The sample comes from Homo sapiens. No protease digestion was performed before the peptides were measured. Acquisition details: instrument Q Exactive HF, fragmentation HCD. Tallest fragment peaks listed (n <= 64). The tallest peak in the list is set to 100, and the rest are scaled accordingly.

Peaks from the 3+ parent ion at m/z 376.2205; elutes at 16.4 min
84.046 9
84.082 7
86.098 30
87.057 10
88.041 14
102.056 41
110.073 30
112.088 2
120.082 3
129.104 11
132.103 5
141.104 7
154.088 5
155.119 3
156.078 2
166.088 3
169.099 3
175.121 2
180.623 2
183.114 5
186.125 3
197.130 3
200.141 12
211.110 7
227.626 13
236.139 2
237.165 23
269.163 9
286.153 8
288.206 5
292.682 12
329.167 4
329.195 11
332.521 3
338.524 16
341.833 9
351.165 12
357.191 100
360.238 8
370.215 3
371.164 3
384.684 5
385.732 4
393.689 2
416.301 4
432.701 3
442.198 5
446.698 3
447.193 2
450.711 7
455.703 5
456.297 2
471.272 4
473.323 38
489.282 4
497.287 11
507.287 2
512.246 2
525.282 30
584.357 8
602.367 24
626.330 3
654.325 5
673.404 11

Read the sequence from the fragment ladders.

Precursor m/z 376.2205 at 3+ works out to 1125.640 Da neutral mass.

From the C-terminus, the y series, with water plus one proton (19.018) as its origin:
y1 132.103: +113.085 = L/I
y2 288.206: +156.103 = R
y3 416.301: +128.095 = K
y4 473.323: +57.022 = G
y5 602.367: +129.044 = E
y6 673.404: +71.037 = A
MH+ exceeds the last y ion by 453.24, corresponding to a gap (residues unknown)

Reading from the N-terminal end, the b series starts at a proton (1.007):
b2 286.153: +285.146 = possibly E + R, or V + W (order not shown)
b3 357.191: +71.038 = A
b5 525.282: +168.091 = possibly A + P (order not shown)
b6 654.325: +129.043 = E

b 357.191 plus y 673.404 differs from the neutral mass plus two protons by 97.06 = P

These singly charged ions give only part of the sequence: <gap 285.146>APAEGKRL. L stands for leucine or isoleucine, which have the same mass.

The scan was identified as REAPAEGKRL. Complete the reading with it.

285.146 = RE (calculated 285.144)
Whole peptide: calculated 1125.625 Da, measured 1125.640.

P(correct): 99%
Identified fragments: 132.103 y1, 288.206 y2, 416.301 y3, 473.323 y4, 237.165 y4^2, 602.367 y5, 673.404 y6, 385.732 y7^2, 286.153 b2, 357.191 b3, 227.626 b4^2, 525.282 b5, 654.325 b6, 200.141 y3-17^2, 456.297 y4-17, 584.357 y5-18, 292.682 y5-18^2, 329.195 a3, 497.287 a5, 626.330 a6, 370.215 precursor-18^3, 141.104 AP-28 internal, 169.099 AP internal, 186.125 GK internal, 471.272 EGKR internal, 84.046 imm E-18, 84.082 imm K-17, 86.098 imm L/I, 102.056 imm E, 112.088 imm R-17